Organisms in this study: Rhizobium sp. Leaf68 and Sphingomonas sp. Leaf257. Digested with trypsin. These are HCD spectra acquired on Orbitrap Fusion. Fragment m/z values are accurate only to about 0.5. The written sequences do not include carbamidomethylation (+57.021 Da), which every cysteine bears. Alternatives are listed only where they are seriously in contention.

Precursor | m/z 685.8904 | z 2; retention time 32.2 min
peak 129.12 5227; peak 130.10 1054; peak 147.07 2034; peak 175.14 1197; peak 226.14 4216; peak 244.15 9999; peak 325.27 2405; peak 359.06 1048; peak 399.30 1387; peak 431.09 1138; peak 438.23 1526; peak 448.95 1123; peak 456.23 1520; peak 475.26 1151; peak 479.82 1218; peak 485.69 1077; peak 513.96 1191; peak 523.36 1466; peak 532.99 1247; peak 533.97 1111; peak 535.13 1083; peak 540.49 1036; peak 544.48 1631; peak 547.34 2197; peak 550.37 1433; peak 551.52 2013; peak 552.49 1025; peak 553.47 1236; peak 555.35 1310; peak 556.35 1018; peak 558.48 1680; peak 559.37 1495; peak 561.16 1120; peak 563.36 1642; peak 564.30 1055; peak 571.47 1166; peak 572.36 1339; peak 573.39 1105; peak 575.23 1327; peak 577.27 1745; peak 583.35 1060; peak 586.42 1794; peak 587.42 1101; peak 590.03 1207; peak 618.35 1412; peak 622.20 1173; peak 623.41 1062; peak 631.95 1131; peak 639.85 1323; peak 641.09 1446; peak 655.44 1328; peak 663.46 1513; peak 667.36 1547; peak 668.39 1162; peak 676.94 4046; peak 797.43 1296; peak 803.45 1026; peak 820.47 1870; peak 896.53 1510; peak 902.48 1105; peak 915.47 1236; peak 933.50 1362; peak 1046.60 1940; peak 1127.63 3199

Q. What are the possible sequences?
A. PKVLISDKMDPK
Est. probability: 0.99
Runners-up: nothing close

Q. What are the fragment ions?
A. y1-H2O 129.12; y1 147.07; b2 226.14; y2 244.15; b3 325.27; y3 359.06; b4 438.23; a5 523.36; b5 551.52; y5 618.35; p-H2O++ 676.94; y7 820.47; y8-H2O 915.47; y8 933.50; y9 1046.60; b10 1127.63

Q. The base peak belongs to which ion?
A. m/z 244.15 is due to y2, that is, the last 2 residues (PK), charge 1+.

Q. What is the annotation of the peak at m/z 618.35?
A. The ion at m/z 618.35 is y5, corresponding to the last 5 residues (KMDPK), charge 1+.

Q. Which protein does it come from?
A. D-3-phosphoglycerate dehydrogenase (HKX05_09050, A0A7Y7UPE4, Sphingomonas sanguinis), residues 2 to 13; it is shared, with other genes numbering 6.